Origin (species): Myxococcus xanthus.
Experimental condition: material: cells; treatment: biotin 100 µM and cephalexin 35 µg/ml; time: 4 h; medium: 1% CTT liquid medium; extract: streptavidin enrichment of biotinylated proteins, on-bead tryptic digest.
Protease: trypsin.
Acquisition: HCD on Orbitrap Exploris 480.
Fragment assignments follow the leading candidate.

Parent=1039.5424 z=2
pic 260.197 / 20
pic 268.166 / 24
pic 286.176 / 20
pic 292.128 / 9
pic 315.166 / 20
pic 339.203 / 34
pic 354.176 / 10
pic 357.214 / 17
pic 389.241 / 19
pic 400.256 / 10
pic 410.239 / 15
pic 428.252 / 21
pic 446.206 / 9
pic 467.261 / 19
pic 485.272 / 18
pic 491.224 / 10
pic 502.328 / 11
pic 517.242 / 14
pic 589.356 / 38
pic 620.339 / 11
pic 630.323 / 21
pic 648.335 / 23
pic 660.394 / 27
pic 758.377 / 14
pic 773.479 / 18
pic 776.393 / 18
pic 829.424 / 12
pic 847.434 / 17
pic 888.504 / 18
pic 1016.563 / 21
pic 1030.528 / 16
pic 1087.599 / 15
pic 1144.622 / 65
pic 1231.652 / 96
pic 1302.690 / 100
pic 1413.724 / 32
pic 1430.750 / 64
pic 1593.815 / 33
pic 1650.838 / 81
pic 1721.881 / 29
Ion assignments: 260.197 (y2) | 389.241 (y3) | 502.328 (y4) | 589.356 (y5) | 660.394 (y6) | 773.479 (y7) | 888.504 (y8) | 1016.563 (y9) | 1087.599 (y10) | 1144.622 (y11) | 1231.652 (y12) | 1302.690 (y13) | 1430.750 (y14) | 1593.815 (y15) | 1650.838 (y16) | 1721.881 (y17) | 286.176 (b3) | 357.214 (b4) | 428.252 (b5) | 485.272 (b6) | 648.335 (b7) | 776.393 (b8) | 847.434 (b9) | 1413.724 (y14-NH3) | 268.166 (b3-H2O) | 339.203 (b4-H2O) | 410.239 (b5-H2O) | 467.261 (b6-H2O) | 630.323 (b7-H2O) | 758.377 (b8-H2O) | 829.424 (b9-H2O) | 400.256 (a5) | 620.339 (a7) | 1030.528 (p-H2O(2+)) | 292.128 (internal YQ)
Interpretation: ALTAAGYQASGAQDLASLELK (0.99)
PTMs: none; Precursor mass error: +0.5 ppm; Bond coverage: 17 of 20; Protein: Chemotactic response regulator (frzZ, Q50869); Order taken from the database: A1-T3, L20-K21